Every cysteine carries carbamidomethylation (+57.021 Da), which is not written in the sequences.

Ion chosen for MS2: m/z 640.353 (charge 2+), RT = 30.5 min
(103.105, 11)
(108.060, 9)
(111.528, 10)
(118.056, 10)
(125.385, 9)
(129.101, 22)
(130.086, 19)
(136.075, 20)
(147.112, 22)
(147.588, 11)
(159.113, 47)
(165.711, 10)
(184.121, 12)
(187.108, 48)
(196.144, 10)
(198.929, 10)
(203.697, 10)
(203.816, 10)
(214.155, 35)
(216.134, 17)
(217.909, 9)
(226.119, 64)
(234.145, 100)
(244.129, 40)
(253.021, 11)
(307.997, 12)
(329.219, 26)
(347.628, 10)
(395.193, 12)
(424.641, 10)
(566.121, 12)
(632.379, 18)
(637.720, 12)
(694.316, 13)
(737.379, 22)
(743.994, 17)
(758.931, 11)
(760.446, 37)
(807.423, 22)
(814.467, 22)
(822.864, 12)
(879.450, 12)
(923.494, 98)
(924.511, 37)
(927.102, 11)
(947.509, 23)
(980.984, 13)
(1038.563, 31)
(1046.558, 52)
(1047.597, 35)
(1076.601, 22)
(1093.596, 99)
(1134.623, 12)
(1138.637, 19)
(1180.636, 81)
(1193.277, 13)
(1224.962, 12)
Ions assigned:
147.112: y1 +K
234.145: y2 +S
632.379: y5 +RLE
760.446: y6 +Q
923.494: y7 +Y
1093.596: y9 +GL
1180.636: y10 +S
187.108: b2 +VS
244.129: b3 +G
1046.558: b9
129.101: y1-H2O
130.086: y1-NH3
226.119: b3-H2O
159.113: a2
216.134: a3
136.075: Y immonium
Putative peptide: VSGLYQRLESK [very high]
Modified residues: none | Elemental formula: C56H94N16O18 | Theoretical neutral mass: 1278.6932 Da | Share of listed intensity explained: 55% | Bonds covered: 8 of 10 | Order taken from the database: R7-E9

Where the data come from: Sampled organism(s): Homo sapiens. Enzymatic digestion was performed using trypsin. The method of fragmentation was HCD.